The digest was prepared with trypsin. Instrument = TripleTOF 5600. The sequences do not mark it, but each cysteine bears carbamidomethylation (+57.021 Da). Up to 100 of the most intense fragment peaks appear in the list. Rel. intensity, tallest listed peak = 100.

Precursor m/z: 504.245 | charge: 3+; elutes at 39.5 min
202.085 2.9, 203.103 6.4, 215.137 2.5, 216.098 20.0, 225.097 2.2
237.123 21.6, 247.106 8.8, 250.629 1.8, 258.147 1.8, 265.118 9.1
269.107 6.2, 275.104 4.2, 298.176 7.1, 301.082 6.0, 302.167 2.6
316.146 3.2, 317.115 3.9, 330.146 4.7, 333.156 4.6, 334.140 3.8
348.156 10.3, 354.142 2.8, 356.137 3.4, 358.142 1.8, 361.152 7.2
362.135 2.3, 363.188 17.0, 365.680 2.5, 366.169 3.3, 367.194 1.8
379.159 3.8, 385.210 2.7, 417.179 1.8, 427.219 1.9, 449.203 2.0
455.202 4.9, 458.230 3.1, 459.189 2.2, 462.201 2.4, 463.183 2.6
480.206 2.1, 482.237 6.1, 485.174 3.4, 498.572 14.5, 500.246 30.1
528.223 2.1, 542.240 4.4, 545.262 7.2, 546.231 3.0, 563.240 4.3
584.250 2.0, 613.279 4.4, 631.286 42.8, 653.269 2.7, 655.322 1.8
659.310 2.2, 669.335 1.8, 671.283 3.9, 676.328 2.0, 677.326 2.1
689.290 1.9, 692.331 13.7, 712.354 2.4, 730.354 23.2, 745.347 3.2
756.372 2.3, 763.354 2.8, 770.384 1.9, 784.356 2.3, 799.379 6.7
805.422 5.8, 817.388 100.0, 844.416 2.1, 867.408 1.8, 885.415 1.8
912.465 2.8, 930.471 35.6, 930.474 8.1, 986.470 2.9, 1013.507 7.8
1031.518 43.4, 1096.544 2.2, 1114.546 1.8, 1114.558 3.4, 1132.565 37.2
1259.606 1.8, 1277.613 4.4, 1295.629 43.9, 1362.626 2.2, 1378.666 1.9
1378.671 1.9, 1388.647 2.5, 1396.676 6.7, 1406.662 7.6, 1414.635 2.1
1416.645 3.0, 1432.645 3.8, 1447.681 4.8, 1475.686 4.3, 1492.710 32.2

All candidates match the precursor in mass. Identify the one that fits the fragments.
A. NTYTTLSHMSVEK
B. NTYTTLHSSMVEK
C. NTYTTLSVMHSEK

Chosen: C (NTYTTLSVMHSEK).

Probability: 99%
Identified fragments: int(TT) = 203.10 | int(TL) = 215.14 | b2 = 216.10 | int(HS) = 225.10 | int(TY-CO) = 237.12 | int(TY-H2O) = 247.11 | y4++ = 250.63 | y2-H2O = 258.15 | int(TY) = 265.12 | int(MH) = 269.11 | y5++ = 316.15 | int(TYT-H2O) = 348.16 | int(HSE) = 354.14 | int(MHS) = 356.14 | b3-H2O = 361.15 | b3-NH3 = 362.14 | y3 = 363.19 | y6++ = 365.68 | int(TYT) = 366.17 | b3 = 379.16 | b4-H2O = 462.20 | b4-NH3 = 463.18 | b4 = 480.21 | y4-H2O = 482.24 | precursor-NH3+++ = 498.57 | y4 = 500.25 | b5-H2O = 563.24 | y5-H2O = 613.28 | y5 = 631.29 | b6-H2O = 676.33 | y6 = 730.35 | b7-H2O = 763.35 | y7-H2O = 799.38 | y7 = 817.39 | y8-H2O = 912.47 | y8 = 930.47 | y9-H2O = 1013.51 | y9 = 1031.52 | y10-H2O = 1114.56 | y10 = 1132.57 | y11-H2O = 1277.61 | y11 = 1295.63 | y12-H2O = 1378.67 | y12 = 1396.68